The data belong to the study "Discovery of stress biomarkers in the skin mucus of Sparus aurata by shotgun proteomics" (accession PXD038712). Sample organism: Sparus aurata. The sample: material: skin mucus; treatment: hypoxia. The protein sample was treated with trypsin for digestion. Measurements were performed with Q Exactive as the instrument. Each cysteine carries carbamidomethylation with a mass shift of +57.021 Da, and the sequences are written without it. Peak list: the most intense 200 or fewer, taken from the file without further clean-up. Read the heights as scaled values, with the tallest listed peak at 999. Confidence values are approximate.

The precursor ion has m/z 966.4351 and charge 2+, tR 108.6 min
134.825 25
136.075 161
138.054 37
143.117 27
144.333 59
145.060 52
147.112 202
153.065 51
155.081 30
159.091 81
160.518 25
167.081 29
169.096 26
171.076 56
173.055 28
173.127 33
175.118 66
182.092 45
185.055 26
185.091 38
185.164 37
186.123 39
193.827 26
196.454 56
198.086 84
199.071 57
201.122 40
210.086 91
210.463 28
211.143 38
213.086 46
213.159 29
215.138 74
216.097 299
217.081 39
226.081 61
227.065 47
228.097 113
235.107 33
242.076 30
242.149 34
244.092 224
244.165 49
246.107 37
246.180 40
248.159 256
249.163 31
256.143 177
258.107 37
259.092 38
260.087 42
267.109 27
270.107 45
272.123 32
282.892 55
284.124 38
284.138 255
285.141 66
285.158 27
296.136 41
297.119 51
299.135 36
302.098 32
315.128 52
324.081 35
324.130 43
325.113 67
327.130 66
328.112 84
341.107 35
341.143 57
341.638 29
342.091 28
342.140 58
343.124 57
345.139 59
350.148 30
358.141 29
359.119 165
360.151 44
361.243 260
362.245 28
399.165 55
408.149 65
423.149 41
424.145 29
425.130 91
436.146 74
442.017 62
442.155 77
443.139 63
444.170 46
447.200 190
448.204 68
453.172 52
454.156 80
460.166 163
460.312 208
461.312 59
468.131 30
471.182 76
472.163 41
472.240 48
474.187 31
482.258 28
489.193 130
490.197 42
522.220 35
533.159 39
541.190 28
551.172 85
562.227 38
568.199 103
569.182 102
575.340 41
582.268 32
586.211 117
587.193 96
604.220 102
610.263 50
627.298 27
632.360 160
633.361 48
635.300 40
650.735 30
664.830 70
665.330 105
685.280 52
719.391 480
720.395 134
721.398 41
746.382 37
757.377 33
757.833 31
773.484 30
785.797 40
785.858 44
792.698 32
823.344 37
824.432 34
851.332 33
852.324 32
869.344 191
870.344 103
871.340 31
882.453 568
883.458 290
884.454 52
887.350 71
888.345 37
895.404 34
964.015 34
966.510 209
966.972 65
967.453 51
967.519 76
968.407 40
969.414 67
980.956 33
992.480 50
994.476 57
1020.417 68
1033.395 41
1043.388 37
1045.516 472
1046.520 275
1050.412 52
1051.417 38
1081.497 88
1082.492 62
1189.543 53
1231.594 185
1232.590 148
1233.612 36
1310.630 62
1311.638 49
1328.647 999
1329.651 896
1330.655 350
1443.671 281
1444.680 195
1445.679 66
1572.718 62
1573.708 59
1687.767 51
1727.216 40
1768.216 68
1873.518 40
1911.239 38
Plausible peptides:
#1 GSTNEDPWYYSGDVLTK (confidence 0.99)
Modified residues: none
Calculated monoisotopic mass: 1930.8585 Da
Explained intensity: 69%
Bond coverage: 15 of 16
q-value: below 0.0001
Order taken from the database: G1-S2
Fragment annotation: 1328.647 y11+ | 1329.651 y11+ iso1 | 882.453 y8+ | 719.391 y7+ | 1045.516 y9+ | 1330.655 y11+ iso2 | 216.097 TN internal | 883.458 y8+ iso1 | 1443.671 y12+ | 1046.520 y9+ iso1 | 361.243 y3+ | 248.159 y2+ | 284.138 PW internal | 244.092 NE internal | 460.312 y4+ | 147.112 y1+ | 1444.680 y12+ iso1 | 869.344 b8-H2O+ | 447.200 PWY internal | 1231.594 y10+ | 256.143 PW-CO internal | 359.119 NED internal | 460.166 TNED internal | 136.075 immonium Y | 632.360 y6+ | 1232.590 y10+ iso1 | 720.395 y7+ iso1 | 489.193 b5+ | 586.211 b6-H2O+ | 228.097 b3-H2O+ | 665.330 y11++ iso1 | 870.344 b8-H2O+ iso1 | 604.220 b6+ | 587.193 b6-NH3+ | 198.086 TN-H2O internal | 159.091 immonium W | 471.182 b5-H2O+ | 215.138 LT internal | 887.350 b8+ | 664.830 y11++ | 448.204 PWY internal iso1 | 1445.679 y12+ iso2 | 285.141 PW internal iso1 | 327.130 TNE-H2O internal | 1572.718 y13+ | 1310.630 y11-H2O+ | 226.081 NE-H2O internal | 345.139 TNE internal | 461.312 y4+ iso1 | 342.140 b4-H2O+ | 343.124 b4-NH3+ | 399.165 DPW internal | 884.454 y8+ iso2 | 1050.412 b9+ | 145.060 b2+ | 610.263 PWYY internal | 1311.638 y11-H2O+ iso1 | 633.361 y6+ iso1 | 213.086 DP internal | 360.151 b4+ | 490.197 b5+ iso1 | 260.087 SGD internal | 423.149 YSGD internal | 575.340 y5+ | 472.163 b5-NH3+ | 721.398 y7+ iso2 | 1033.395 b9-NH3+ | 1051.417 b9+ iso1 | 562.227 DPWY internal | 185.091 DP-CO internal | 246.107 b3+ | 185.164 VL-CO internal | 341.107 NED-H2O internal | 272.123 GDV internal | 249.163 y2+ iso1 | 871.340 b8-H2O+ iso2 | 350.148 WY internal | 242.076 SGD-H2O internal | 213.159 VL internal | 362.245 y3+ iso1 | 173.055 GD internal